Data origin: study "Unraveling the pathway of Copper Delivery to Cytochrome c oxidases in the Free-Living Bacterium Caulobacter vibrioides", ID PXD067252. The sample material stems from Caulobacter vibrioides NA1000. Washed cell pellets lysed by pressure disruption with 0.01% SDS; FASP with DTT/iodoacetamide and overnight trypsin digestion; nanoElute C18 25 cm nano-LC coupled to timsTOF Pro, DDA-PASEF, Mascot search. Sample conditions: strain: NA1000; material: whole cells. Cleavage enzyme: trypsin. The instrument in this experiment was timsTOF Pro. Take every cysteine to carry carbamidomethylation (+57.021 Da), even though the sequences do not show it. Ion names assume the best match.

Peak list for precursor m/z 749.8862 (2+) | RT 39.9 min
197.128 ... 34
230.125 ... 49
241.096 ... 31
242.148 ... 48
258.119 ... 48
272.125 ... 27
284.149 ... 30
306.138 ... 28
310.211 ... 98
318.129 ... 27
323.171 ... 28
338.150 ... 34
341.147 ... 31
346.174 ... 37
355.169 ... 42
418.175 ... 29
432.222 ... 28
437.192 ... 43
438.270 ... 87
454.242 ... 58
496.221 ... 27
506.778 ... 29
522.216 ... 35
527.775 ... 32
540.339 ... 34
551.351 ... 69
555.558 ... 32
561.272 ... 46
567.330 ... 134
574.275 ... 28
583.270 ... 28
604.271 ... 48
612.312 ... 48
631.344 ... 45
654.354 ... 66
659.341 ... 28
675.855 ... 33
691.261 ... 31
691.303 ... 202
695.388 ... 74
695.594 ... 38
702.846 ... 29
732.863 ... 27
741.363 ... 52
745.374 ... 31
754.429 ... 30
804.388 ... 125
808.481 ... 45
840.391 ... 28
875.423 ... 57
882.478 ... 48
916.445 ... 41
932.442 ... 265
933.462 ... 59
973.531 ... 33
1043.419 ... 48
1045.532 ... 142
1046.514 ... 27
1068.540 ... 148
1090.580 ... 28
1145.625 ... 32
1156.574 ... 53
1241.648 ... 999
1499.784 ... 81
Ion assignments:
- 432.222: y4
- 604.271: y6
- 691.303: y7
- 804.388: y8
- 875.423: y9
- 932.442: y10
- 1045.532: y11
- 1241.648: y13
- 454.242: b4
- 567.330: b5
- 695.388: b7
- 808.481: b8
- 230.125: a2
- 197.128: internal-PV
- 310.211: internal-PVL
- 438.270: internal-PVLGA
Potential peptides:
  WAPVLGALSGDEGAR - confident, 99%
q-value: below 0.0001 | Protein: Molybdopterin-guanine dinucleotide biosynthesis protein A (CCNA_00019, A0A0H3C2J2) | Position in protein: 156-170 | Taxon: Caulobacter vibrioides | Neutral mass: 1497.758 Da